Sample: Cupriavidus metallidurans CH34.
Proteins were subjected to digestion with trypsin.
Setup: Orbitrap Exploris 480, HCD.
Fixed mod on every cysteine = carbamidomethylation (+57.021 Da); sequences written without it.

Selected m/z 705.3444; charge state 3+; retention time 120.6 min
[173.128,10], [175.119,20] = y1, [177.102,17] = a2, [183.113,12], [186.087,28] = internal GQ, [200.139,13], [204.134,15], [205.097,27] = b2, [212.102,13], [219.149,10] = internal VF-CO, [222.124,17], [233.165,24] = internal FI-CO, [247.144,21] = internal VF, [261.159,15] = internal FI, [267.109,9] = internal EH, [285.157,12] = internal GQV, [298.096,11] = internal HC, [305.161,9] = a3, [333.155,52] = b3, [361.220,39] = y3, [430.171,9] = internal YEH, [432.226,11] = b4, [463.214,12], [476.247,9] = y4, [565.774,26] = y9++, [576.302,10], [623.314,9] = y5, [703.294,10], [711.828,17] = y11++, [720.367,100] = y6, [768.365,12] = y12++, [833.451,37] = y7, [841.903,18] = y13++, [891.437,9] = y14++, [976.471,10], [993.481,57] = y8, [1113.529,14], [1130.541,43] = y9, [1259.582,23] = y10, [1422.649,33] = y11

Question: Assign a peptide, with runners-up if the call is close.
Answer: FGQVFIYEHCLPFDVSR, probability 0.99